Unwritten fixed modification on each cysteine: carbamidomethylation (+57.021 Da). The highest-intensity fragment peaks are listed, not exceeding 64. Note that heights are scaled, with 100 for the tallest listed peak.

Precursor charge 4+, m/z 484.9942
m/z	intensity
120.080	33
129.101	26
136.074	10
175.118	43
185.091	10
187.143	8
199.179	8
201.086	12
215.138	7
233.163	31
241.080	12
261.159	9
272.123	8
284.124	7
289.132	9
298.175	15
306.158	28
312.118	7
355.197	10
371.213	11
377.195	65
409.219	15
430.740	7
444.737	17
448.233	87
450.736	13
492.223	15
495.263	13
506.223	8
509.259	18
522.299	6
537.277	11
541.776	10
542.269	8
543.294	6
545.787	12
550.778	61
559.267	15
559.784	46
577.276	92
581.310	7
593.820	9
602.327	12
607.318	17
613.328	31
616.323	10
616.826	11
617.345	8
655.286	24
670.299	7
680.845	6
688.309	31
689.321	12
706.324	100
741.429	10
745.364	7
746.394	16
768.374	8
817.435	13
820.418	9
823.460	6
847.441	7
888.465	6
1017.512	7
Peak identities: 175.12 is y(1)+, 306.16 is y(2)+, 377.20 is y(3)+, 448.23 is y(4)+, 577.28 is y(5)+, 706.32 is y(6)+, 617.35 is b(5)+, 746.39 is b(6)+, 817.44 is b(7)+, 409.22 is b(7)++, 888.47 is b(8)+, 444.74 is b(8)++, 1017.51 is b(9)+, 509.26 is b(9)++, 559.78 is b(10)++, 616.32 is b(11)++, 680.85 is b(12)++, 745.36 is b(13)++, 289.13 is y(2)-NH3+, 559.27 is y(5)-H2O+, 688.31 is y(6)-H2O+, 550.78 is b(10)-H2O++, 607.32 is b(11)-H2O++, 187.14 is internal-TL-CO, 201.09 is internal-EA, 215.14 is internal-TL, 272.12 is internal-EAA, 120.08 is imm. F, 616.83 is b(11)++ M+1
Peptide matches:
- RQGKFEAAETLEEAAMR, 99%
Elemental formula: C81H133N25O28S; Calculated mass: 1935.9473 Da; Error: +0.2 ppm; Intensity explained: 66%; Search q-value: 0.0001; Source protein: Kinesin light chain 1 (KLC1, Q07866); Location: 476-492; Protein's organism: Homo sapiens; Observed mass: 1935.948 Da

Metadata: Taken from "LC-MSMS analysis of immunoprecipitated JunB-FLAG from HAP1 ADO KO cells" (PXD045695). Taxonomy: Homo sapiens. Sample conditions: strain: HAP1; material: cells; genotype: ADO knockout, transfected with JUNB-FLAG plasmid; health: chronic myelogenous leukemia derived cell line; treatment: non-targeting control siRNA; dose: 25 nM siRNA; medium: IMDM; extract: JUNB-FLAG immunoprecipitation (Flag-Trap), Arg-C digest. The instrument was Orbitrap Eclipse, and the fragmentation method was HCD.